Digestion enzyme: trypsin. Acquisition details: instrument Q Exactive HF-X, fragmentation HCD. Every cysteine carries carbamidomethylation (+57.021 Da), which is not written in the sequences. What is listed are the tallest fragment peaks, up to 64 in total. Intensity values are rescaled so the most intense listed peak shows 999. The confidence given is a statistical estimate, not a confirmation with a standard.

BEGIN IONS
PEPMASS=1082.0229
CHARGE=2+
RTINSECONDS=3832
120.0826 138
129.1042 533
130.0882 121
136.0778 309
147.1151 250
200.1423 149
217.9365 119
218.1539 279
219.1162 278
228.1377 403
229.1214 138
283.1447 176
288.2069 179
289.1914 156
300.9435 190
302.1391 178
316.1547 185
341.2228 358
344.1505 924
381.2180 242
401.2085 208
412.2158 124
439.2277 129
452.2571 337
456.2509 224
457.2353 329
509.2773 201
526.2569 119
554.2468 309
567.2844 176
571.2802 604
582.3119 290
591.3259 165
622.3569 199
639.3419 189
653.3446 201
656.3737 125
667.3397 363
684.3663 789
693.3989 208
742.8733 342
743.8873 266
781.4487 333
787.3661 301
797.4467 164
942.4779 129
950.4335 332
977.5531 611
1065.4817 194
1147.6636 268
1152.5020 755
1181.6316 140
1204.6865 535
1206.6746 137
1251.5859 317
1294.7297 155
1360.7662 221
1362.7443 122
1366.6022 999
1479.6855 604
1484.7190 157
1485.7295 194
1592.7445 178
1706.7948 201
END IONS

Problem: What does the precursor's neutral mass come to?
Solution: Neutral mass: 2162.031 Da; formula: (m/z − 1.00728) × 2.

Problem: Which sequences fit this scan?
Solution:
  DDILNLIDVSDYGYDYAAK [near certain, 98%]

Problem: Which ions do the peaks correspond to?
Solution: 1366.6022 is y12 | 344.1505 is b3 | 684.3663 is b6 | 1152.5020 is y10 | 1479.6855 is y13 | 571.2802 is b5 | 129.1042 is y1-H2O | 228.1377 is int. LN | 667.3397 is b6-NH3 | 341.2228 is int. ILN | 452.2571 is y4 | 950.4335 is y8 | 457.2353 is b4 | 136.0778 is imm Y | 787.3661 is y7 | 218.1539 is y2 | 147.1151 is y1 | 456.2509 is int. DILN | 316.1547 is a3 | 302.1391 is int. DVS | 567.2844 is y5 | 797.4467 is b7 | 289.1914 is y3 | 200.1423 is y2-H2O | 229.1214 is int. DI | 439.2277 is b4-H2O | 656.3737 is a6 | 130.0882 is y1-NH3

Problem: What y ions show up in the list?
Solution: y1, y2, y3, y4, y5, y7, y8, y10, y12 and y13.

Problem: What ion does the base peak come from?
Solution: For m/z 1366.6022, the assignment is y12: the last 12 residues (DVSDYGYDYAAK), charge 1+.

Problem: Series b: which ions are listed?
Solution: b3, b4, b5, b6 and b7.